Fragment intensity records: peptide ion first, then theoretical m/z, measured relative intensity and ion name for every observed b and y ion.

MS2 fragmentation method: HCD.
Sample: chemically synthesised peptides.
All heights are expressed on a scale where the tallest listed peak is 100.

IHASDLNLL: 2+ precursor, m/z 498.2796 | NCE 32
132.102 19 y1
245.186 15 y2
251.150 22 b2
319.169 2 b6++
322.187 15 b3
376.190 3 b7++
409.219 6 b4
432.732 2 b8++
524.246 57 b5
637.330 45 b6
751.373 100 b7
864.457 10 b8

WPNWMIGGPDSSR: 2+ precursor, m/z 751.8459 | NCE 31
175.119 8 y1
262.151 2 y2
284.139 11 b2
349.183 41 y3
398.182 35 b3
561.263 9 y5
618.284 22 y6
658.806 19 y12++
675.306 100 y7
715.302 4 b5
788.390 72 y8
828.386 4 b6
919.430 61 y9
1105.510 37 y10
1154.509 2 b10
1219.552 36 y11
1316.605 22 y12

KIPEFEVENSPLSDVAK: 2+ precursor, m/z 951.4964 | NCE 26
147.113 5 y1
218.150 6 y2
242.186 7 b2
317.218 5 y3
432.245 3 y4
468.282 2 b4
519.277 4 y5
615.350 2 b5
717.859 2 y13++
729.414 11 y7
744.393 2 b6
793.391 2 b14++
816.446 7 y8
830.907 100 y15++
843.461 4 b7
878.444 1 b16++
887.449 7 y16++
930.489 11 y9
972.504 2 b8
1059.532 17 y10
1086.547 2 b9
1158.600 10 y11
1173.579 3 b10
1287.643 7 y12
1383.715 2 b12
1434.711 8 y13
1563.754 2 y14
1585.774 2 b14
1660.807 17 y15
1684.843 1 b15

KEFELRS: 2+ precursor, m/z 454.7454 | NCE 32
258.145 5 b2
262.151 2 y2
375.235 29 y3
402.224 2 b6++
405.213 1 b3
504.278 14 y4
647.340 1 b5
651.346 91 y5
780.389 100 y6

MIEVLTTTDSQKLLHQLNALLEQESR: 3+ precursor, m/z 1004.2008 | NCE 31
175.119 4 y1
245.132 59 b2
262.151 14 y2
374.174 100 b3
391.194 3 y3
473.243 45 b4
519.252 14 y4
586.327 3 b5
648.295 10 y5
687.375 3 b6
719.376 10 y12++
761.379 15 y6
874.463 17 y7
896.507 3 y15++
945.500 11 y8
1004.053 21 y17++
1059.543 27 y9
1061.566 14 y18++
1112.090 17 y19++
1162.614 37 y20++
1172.627 23 y10
1213.138 62 y21++
1269.680 44 y22++
1300.686 25 y11
1319.214 11 y23++
1383.735 15 y24++
1437.745 28 y12
1550.828 14 y13
1663.913 7 y14

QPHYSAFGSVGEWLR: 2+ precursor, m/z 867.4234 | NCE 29
175.119 13 y1
226.119 4 b2
288.203 1 y2
363.178 7 b3
474.282 12 y3
660.346 15 y5
754.868 100 y13++
759.415 6 y6
803.394 6 y14++
846.447 7 y7
903.468 32 y8
1050.537 32 y9
1121.574 22 y10
1208.606 81 y11
1371.669 30 y12
1508.728 21 y13

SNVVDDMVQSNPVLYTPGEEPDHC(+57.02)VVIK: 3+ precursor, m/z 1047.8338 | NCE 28
202.082 85 b2
301.151 74 b3
400.219 19 b4
515.246 3 b5
618.364 5 y5
630.273 6 b6
690.335 56 y12++
740.859 21 y13++
755.423 6 y6
761.313 16 b7
822.390 5 y14++
860.382 15 b8
878.932 5 y15++
967.503 27 y8
976.993 32 y17++
1034.014 6 y18++
1077.530 6 y19++
1141.560 11 y20++
1191.094 6 y21++
1282.610 5 y11
1371.641 18 y24++
1379.662 100 y12
1421.175 6 y25++
1480.710 35 y13
1643.773 27 y14
1756.857 15 y15
1952.979 5 y17

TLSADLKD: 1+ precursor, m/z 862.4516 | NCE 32
215.139 55 b2
262.140 68 y2
302.171 20 b3
375.224 48 y3
488.235 100 b5
490.251 29 y4
561.288 30 y5
601.319 31 b6
648.320 45 y6

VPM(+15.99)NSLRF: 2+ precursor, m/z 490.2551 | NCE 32
166.086 1 y1
197.128 3 b2
322.187 2 y2
392.195 2 y6++
435.271 3 y3
440.721 100 y7++
522.303 6 y4
636.346 30 y5
783.382 24 y6
880.435 9 y7

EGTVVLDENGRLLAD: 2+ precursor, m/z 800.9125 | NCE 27
134.045 2 y1
187.071 3 b2
205.082 8 y2
288.119 25 b3
318.166 4 y3
387.187 29 b4
431.250 3 y4
486.256 22 b5
558.288 1 y10++
585.791 16 b11++
587.351 3 y5
599.340 7 b6
607.822 2 y11++
642.333 19 b12++
644.373 9 y6
657.357 1 y12++
698.875 6 b13++
714.367 3 b7
734.394 4 b14++
758.416 16 y7
843.409 1 b8
887.458 22 y8
1002.485 65 y9
1115.569 100 y10
1170.575 6 b11
1214.638 54 y11
1283.659 7 b12
1313.706 7 y12
1396.743 3 b13

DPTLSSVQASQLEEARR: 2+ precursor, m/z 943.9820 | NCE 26
175.119 2 y1
402.257 1 y3
531.300 1 y4
837.942 2 y15++
886.469 100 y16++

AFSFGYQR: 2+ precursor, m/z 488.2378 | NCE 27
175.119 3 y1
219.113 24 b2
303.178 3 y2
306.145 8 b3
335.669 3 y5++
379.185 2 y6++
452.719 2 y7++
466.241 6 y3
523.262 41 y4
670.331 27 y5
757.363 100 y6
904.431 2 y7